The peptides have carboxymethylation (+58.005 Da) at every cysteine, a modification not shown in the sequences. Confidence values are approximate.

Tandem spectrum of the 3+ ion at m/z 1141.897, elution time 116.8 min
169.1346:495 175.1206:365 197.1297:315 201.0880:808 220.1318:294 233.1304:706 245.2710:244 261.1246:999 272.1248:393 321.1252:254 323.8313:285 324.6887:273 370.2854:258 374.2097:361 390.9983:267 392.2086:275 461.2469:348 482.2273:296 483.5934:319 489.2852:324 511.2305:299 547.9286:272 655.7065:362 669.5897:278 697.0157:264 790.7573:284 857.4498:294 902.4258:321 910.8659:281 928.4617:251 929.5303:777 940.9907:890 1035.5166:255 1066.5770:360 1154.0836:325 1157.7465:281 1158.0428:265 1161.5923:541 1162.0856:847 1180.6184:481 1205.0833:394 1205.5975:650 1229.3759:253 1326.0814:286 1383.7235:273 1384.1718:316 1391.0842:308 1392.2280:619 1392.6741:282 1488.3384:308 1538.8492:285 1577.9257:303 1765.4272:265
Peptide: AEASSPVPYLSPETNPASSTSAVNHNVNLTNVR
Chance of being right: 90%
Chemical formula: C145H231N43O53
Share of listed intensity explained: 34%
Bonds covered: 11 of 32
Taxon: Homo sapiens
Order taken from the database: A1-E2, S4-Y9, P12-N15, P16-V23, N26-L29, T30-V32
What each peak is: 175.1206 = y1, 489.2852 = y4, 929.5303 = y8, 1066.5770 = y9, 1180.6184 = y10, 940.9907 = y18²⁺, 1161.5923 = y22²⁺, 1205.0833 = y23²⁺, 201.0880 = b2, 272.1248 = b3, 902.4258 = b9, 374.2097 = internal PYL, 1162.0856 = y22²⁺ iso1

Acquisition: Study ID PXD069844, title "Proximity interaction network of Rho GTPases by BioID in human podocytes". The biological material was derived from Homo sapiens. Recorded for this sample: material: immortalized podocytes, streptavidin pulldown; treatment: BioID bait Cdc42; genotype: nucleotide-free mutant. The peptides result from digestion with trypsin. Which instrument? Orbitrap Fusion.